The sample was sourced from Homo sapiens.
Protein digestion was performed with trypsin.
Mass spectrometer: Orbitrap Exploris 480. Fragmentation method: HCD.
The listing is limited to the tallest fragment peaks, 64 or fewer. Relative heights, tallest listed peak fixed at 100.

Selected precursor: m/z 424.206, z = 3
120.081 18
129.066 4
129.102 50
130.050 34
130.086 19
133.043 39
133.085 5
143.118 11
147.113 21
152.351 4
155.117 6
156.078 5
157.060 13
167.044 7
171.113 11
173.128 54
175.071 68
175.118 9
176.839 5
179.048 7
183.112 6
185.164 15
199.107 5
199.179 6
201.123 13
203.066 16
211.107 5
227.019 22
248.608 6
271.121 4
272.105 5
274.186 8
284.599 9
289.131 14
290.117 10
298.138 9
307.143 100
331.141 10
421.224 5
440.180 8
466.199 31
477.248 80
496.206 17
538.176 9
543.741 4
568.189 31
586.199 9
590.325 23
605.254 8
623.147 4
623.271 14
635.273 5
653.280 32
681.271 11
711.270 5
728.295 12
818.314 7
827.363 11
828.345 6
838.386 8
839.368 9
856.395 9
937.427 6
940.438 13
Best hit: DSLVDIIGIC[Carbamidomethyl]K with a calcium ion in place of two protons (+37.947 Da); the site is not settled
Conf.: 0.90
Measured neutral mass: 1269.596 Da
Interpreted peaks: y1 +K = 147.11, y2 +C[Carbamidomethyl] = 307.14, y4 +GI = 477.25, y5 +I = 590.33, y7 +D[Cation:Ca]I = 856.40, b2 +DS = 203.07, b5 +LVD[Cation:Ca] = 568.19, b6 +I = 681.27, y1-H2O = 129.10, y1-NH3 = 130.09, y2-H2O = 289.13, y2-NH3 = 290.12, y7-H2O = 838.39, y7-NH3 = 839.37, b3-H2O = 298.14, a2 = 175.07, a6 = 653.28, internal IG-CO = 143.12, internal IG = 171.11, internal SL-CO = 173.13, internal SL-H2O = 183.11, internal SL = 201.12, internal GIC[Carbamidomethyl] = 331.14, immonium C(cam) = 133.04